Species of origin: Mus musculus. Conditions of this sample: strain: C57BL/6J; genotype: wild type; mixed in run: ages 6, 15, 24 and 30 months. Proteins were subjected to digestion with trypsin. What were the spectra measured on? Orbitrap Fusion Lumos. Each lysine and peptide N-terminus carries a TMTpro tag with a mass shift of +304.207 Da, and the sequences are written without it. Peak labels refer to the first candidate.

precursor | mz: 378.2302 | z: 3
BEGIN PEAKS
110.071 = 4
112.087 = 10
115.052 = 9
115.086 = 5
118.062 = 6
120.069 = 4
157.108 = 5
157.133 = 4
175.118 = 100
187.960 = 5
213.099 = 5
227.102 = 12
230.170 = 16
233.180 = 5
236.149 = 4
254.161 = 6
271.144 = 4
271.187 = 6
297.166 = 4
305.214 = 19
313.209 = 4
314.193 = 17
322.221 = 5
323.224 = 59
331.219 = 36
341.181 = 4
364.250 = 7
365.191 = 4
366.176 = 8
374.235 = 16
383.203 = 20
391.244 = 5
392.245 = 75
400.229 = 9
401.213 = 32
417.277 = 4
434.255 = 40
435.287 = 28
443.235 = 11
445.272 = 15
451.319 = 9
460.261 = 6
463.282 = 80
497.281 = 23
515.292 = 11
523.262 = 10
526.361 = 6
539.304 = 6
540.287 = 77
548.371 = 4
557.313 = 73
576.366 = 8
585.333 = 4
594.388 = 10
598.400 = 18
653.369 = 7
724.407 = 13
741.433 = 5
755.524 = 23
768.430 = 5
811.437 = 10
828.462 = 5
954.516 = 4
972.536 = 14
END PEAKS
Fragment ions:
y1 +R	175.12
y2 +R	331.22
y3 +E	460.26
y4 +P	557.31
y6 +AI	741.43
b1 +S	392.25
b2 +A	463.28
b3 +I	576.37
y1-H2O	157.11
y2-H2O	313.21
y2-NH3	314.19
y3-NH3	443.24
y4-H2O	539.30
y4-NH3	540.29
y5-NH3	653.37
y6-NH3	724.41
b2-H2O	445.27
a1	364.25
a2	435.29
a3	548.37
internal PE	227.10
internal PER-H2O	365.19
internal PER	383.20
imm. R-NH3	112.09
cleaved tag	305.21
Best hit: SAIPERR (0.95)
Theoretical neutral mass: 1131.6685 Da | Share of listed intensity explained: 61% | Backbone bonds with an ion: 6 of 6 | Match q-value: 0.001 | Observed mass: 1131.669 Da | Order taken from the database: none